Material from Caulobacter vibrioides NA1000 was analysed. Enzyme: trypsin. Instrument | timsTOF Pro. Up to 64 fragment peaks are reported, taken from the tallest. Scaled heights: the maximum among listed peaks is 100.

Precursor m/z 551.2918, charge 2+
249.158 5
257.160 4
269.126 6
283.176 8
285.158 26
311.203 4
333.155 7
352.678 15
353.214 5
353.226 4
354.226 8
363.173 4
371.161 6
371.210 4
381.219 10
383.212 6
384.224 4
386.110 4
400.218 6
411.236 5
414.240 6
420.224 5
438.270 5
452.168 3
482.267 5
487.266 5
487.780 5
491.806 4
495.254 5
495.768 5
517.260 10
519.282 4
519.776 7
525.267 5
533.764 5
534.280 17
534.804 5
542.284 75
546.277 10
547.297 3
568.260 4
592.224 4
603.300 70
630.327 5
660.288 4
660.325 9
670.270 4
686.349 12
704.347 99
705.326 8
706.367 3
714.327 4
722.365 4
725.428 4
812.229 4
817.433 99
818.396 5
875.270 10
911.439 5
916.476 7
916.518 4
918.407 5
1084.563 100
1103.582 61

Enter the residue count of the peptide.
The peptide is 10 residues long.

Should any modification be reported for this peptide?
None.

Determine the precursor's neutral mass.
Applying (m/z − 1.00728) × 2 yields 1100.569 Da.

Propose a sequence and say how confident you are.
QGVITGYHAR (confidence 99%)

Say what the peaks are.
383.212 y3, 546.277 y4, 603.300 y5, 704.347 y6, 352.678 y6(2+), 817.433 y7, 487.266 y9(2+), 285.158 b3, 686.349 y6-H2O, 400.218 y7-H2O(2+), 381.219 b4-NH3, 482.267 b5-NH3, 257.160 a3, 542.284 precursor-H2O(2+)

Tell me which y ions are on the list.
y3, y4, y5, y6, y7 and y9.